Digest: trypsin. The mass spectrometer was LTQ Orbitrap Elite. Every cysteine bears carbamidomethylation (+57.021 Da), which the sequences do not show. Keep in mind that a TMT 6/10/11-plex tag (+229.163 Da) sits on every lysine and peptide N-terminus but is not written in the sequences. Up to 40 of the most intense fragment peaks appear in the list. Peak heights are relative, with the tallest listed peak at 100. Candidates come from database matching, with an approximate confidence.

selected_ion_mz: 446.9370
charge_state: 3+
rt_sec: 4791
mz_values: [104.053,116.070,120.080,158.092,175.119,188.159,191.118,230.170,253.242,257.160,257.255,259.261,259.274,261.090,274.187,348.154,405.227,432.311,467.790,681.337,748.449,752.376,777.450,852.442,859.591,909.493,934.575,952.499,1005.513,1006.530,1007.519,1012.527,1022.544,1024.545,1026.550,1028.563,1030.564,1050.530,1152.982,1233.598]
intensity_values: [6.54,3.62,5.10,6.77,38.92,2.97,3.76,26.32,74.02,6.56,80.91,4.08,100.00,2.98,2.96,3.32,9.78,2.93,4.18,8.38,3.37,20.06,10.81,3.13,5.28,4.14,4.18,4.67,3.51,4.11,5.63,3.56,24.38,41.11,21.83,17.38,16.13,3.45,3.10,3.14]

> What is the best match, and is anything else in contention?
KAFEMVR
Certainty: near certain

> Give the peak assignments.
y1 175.119
y2 274.187
y3 405.227
y5 681.337
y6 752.376
b4 934.575
b4 2+ 467.790
y1-NH3 158.092
y2-NH3 257.160
M immonium 104.053
F immonium 120.080
whole tag 230.170

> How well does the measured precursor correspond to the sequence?
A theoretical m/z of 446.9371 puts the error at -0.3 ppm.

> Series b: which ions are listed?
b4.

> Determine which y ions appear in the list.
y1, y2, y3, y5 and y6.

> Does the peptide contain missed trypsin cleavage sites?
1 missed, following K1.